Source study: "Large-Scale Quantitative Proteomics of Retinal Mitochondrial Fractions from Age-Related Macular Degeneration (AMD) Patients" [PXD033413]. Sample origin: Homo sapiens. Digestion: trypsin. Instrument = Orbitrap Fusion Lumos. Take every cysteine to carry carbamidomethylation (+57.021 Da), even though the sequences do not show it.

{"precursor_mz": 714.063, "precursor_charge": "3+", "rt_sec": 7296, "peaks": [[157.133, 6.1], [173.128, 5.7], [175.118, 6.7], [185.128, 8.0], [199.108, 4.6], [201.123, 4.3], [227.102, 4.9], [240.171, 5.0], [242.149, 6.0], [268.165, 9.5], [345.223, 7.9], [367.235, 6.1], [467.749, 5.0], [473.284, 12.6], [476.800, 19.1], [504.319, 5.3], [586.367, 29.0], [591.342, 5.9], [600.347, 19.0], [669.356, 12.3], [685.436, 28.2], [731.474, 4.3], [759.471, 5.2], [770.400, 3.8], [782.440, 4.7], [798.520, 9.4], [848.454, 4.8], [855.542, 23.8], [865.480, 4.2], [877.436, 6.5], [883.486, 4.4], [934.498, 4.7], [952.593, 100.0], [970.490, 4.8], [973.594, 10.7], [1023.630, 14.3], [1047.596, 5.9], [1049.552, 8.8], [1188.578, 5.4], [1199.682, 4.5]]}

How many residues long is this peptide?
Residues: 20.

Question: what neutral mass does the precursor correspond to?
Taking the proton mass 1.00728 off the m/z and then multiplying by 3 gives 2139.167 Da.

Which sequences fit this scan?
LALQQDLTSM[Oxidation]APGLVIQAVR
Assignment confidence: 0.99

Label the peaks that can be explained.
ion	m/z
a2	157.133
y1	175.118
b2	185.128
int. LQ	242.149
int. PGL	268.165
y3	345.223
int. PGLV	367.235
y4	473.284
y9²⁺	476.800
y5	586.367
b6	669.356
y6	685.436
b7	782.440
y7	798.520
y8	855.542
b8-H2O	865.480
b8	883.486
y9	952.593
y10	1023.630
b11	1188.578

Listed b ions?
b2, b6, b7, b8 and b11.

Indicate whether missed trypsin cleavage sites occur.
None were missed.

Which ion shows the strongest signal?
The peak at m/z 952.593 is y9: the last 9 residues (PGLVIQAVR), charge 1+.

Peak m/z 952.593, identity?
m/z 952.593 represents y9, namely the last 9 residues (PGLVIQAVR), charge 1+.